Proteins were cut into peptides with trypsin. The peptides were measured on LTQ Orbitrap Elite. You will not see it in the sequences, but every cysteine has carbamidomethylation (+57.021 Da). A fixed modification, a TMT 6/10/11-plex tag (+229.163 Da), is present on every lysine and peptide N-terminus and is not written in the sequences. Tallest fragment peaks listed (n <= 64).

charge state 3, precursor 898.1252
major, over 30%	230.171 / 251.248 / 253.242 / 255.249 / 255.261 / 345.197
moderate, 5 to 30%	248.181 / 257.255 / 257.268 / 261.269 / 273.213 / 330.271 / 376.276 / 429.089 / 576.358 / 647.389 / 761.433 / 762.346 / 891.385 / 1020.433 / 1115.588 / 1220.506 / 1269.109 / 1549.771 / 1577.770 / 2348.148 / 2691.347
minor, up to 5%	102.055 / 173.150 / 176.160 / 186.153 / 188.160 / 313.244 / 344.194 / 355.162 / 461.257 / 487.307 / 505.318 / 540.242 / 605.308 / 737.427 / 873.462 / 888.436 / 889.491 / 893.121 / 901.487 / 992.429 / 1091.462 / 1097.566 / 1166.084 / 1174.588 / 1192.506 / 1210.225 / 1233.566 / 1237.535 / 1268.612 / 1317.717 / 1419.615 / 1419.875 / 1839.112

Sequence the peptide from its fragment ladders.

Neutral precursor mass: 2691.354 Da, from m/z 898.1252 at charge 3+.

y series read C-terminus first; origin at water plus a proton (19.018):
y1 376.276: +357.258 = K(+229.16)
y2 505.318: +129.042 = E
y3 576.358: +71.040 = A
y4 647.389: +71.031 = A
y5 761.433: +114.044 = N
y6 889.491: +128.058 = Q
y8 1115.588: +226.097 = a gap, perhaps E + P
y(n) 2348.148: +1232.560 = a gap, not read here
How far from the last y ion to MH+? 344.21 = a gap, not read here

b series, read from the N-terminus, beginning at a proton (1.007):
b1 345.197: +344.190 = maybe D, after taking off the terminal +229.16
b(n) 762.346: +417.149 = a gap, not read here
b(n) 891.385: +129.039 = E
b(n) 1020.433: +129.048 = E
b(n) 1091.462: +71.029 = A
b(n) 1220.506: +129.044 = E
b(n) 1577.770: +357.264 = K(+229.16)

These steps get as far as <gap 344.190><gap 417.149>EEAEK<gap 226.097>QNAAEK, leaving the gaps open.

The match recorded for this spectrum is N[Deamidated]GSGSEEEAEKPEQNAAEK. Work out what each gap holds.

[TMT6plex]-N[Deamidated] accounts for the 344.190 gap (calc. 344.190).
GSGSE accounts for the 417.149 gap (calc. 417.150).
PE accounts for the 226.097 gap (calc. 226.095).
The peptide's calculated mass is 2691.344 Da.

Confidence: high
Assigned peaks: {"102.055": "imm(E)", "230.171": "intact tag", "345.197": "b(1)", "355.162": "internal PEQ", "376.276": "y(1)", "461.257": "a(3)", "487.307": "y(2)-H2O", "505.318": "y(2)", "540.242": "internal PEQNA", "576.358": "y(3)", "647.389": "y(4)", "761.433": "y(5)", "762.346": "b(6)", "889.491": "y(6)", "891.385": "b(7)", "901.487": "y(12)²⁺", "1020.433": "b(8)", "1091.462": "b(9)", "1097.566": "y(8)-H2O", "1115.588": "y(8)", "1166.084": "y(18)-NH3²⁺", "1174.588": "y(18)²⁺", "1220.506": "b(10)", "1549.771": "a(11)", "1577.770": "b(11)", "2348.148": "y(18)"}